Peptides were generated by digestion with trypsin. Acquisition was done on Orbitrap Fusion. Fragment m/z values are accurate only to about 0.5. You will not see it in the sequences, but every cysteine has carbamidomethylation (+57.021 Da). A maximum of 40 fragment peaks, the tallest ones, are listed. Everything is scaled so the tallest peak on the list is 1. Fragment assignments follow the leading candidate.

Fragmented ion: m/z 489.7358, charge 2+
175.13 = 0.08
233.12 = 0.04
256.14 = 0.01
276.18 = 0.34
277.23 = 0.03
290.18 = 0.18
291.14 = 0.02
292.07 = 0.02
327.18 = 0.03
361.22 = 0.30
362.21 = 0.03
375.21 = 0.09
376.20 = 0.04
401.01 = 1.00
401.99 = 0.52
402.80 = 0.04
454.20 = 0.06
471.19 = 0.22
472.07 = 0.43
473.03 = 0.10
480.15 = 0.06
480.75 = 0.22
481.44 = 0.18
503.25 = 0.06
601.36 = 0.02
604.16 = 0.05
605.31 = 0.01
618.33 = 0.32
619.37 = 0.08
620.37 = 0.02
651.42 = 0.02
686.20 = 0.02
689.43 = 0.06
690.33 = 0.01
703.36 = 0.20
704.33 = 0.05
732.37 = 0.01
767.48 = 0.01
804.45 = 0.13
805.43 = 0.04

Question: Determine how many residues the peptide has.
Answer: It contains 9 residues.

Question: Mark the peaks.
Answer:
- y1 +R, 175.13
- y2 +T, 276.18
- y3 +V, 375.21
- y4 +Q, 503.25
- y5 +D, 618.33
- y6 +A, 689.43
- b2 +(fo)-FG, 233.12
- b3 +G, 290.18
- b4 +A, 361.22
- b6 +DQ, 604.16
- b7 +V, 703.36
- b8 +T, 804.45
- y5-NH3, 601.36
- precursor-H2O^2, 480.75
- b4 13C, 362.21
- b6 13C, 605.31
- y5 13C, 619.37
- y6 13C, 690.33
- b7 13C, 704.33
- b8 13C, 805.43

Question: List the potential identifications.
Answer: (fo)-FGGADQVTR - fairly confident

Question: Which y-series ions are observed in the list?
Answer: y1, y2, y3, y4, y5 and y6.

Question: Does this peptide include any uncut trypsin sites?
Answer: The peptide contains none.

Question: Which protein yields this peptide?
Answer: SWI/SNF chromatin-remodeling complex subunit SWI1 (SWI1, P09547), residues 450 to 458.